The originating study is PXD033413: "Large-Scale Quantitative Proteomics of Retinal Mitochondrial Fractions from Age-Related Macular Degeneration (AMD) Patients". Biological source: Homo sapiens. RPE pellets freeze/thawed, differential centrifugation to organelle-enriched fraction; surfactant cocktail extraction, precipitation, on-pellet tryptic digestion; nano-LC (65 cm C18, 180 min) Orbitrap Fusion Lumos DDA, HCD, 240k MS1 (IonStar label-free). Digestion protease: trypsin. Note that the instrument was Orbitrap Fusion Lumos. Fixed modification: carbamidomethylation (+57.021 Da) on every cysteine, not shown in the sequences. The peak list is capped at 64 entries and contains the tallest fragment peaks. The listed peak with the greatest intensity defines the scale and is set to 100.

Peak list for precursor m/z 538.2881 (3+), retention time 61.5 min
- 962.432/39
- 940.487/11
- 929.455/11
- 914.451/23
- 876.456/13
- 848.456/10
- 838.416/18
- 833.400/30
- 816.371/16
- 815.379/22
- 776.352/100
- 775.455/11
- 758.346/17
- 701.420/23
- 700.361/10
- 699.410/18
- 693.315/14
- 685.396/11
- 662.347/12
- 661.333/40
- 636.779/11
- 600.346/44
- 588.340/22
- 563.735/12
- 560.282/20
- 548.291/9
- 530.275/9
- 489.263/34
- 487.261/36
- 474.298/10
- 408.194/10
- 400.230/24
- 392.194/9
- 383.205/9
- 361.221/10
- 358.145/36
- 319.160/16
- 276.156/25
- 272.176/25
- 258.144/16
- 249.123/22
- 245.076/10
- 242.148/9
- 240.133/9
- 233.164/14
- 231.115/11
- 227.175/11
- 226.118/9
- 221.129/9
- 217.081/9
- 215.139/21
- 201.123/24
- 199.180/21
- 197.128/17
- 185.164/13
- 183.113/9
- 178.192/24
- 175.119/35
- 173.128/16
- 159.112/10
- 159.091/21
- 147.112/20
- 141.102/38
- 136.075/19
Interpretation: VKEDDLDVVLSPQR (99%)
Mods: none; Molecular formula: C69H117N19O25; Theoretical neutral mass: 1611.8468 Da; Mass error: -2.7 ppm; Cleavages seen: 7 of 13; Protein match: Eukaryotic translation initiation factor 4E transporter (EIF4ENIF1, Q9NRA8); Species: Homo sapiens; Order taken from the database: V1-L6, P12-Q13
Peak assignments: y1 (175.119) | y3-NH3 (383.205) | y3 (400.230) | b7(2+) (408.194) | y4 (487.261) | y5 (600.346) | y6 (699.410) | b6 (700.361) | b7 (815.379) | b8 (914.451)